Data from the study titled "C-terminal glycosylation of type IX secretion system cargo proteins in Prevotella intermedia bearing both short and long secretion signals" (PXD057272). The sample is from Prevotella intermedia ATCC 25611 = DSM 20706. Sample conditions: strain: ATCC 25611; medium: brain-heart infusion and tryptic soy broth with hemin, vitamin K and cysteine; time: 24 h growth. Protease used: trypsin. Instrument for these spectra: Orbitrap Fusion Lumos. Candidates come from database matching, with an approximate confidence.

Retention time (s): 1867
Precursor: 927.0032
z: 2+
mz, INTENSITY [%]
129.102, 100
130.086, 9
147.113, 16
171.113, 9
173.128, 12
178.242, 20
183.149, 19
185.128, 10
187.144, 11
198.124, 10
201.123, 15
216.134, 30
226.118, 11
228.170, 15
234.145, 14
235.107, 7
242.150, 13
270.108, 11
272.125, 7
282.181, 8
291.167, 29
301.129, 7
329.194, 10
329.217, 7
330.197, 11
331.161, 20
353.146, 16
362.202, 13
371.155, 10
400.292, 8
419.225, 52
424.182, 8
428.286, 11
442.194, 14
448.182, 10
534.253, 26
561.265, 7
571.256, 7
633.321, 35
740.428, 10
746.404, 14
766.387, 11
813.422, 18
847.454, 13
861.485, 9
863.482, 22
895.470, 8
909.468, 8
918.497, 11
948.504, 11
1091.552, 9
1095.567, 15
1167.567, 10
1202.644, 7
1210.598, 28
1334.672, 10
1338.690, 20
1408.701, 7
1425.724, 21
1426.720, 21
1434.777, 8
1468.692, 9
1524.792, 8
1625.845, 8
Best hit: KVTVSKDFTTIVDGAGSK
Reliability: 0.50
Runners-up: KVTVSKDFTTLVDGAGSK, 0.50
Neutral mass: 1851.992 Da
Explained peaks, assuming the first: y1-H2O (129.102) | y1-NH3 (130.086) | y1 (147.113) | int VT-CO (173.128) | int VT (201.123) | y2-H2O (216.134) | b2 (228.170) | y2 (234.145) | int VDG (272.125) | y3 (291.167) | b3 (329.217) | int SKD (331.161) | y4 (362.202) | a4 (400.292) | y5 (419.225) | b4 (428.286) | y6 (534.253) | y7 (633.321) | b7-H2O (740.428) | y8 (746.404) | y16²⁺ (813.422) | y9 (847.454) | precursor-NH3²⁺ (918.497) | y10 (948.504) | y11 (1095.567) | y12 (1210.598) | y13 (1338.690) | y14-NH3 (1408.701) | y14 (1425.724) | y14 iso1 (1426.720) | b13 (1434.777) | y15 (1524.792) | y16 (1625.845)